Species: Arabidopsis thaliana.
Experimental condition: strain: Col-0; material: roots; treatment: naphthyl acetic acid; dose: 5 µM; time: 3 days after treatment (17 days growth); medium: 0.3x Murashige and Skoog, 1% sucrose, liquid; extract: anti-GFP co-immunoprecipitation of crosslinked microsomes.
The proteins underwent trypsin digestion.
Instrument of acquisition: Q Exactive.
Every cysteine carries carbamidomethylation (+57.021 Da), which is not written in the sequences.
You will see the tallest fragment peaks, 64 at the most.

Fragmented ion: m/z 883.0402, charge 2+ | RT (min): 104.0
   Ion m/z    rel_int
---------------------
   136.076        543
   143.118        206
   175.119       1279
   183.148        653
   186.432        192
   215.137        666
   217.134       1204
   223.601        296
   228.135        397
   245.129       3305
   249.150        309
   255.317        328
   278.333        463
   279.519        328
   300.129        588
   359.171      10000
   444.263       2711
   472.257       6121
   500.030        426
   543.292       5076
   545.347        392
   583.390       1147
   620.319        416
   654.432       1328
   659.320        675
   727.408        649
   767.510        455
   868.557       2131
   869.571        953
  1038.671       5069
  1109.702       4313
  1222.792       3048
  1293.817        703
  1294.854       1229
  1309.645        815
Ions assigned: 175.119 [y1], 215.137 [int LT], 217.134 [a2], 228.135 [int NL], 245.129 [b2], 359.171 [b3], 444.263 [a4], 472.257 [b4], 543.292 [b5], 583.390 [y5], 654.432 [y6], 727.408 [b7], 767.510 [y7], 868.557 [y8], 1038.671 [y10], 1109.702 [y11], 1222.792 [y12], 1293.817 [y13]
Assignment: [Delta:H(2)C(2)]-FANLALAGLTLAPLVVR (90%)
Mods: an acetaldehyde adduct on the N-terminus | Error: -0.2 ppm | Explained intensity: 85% | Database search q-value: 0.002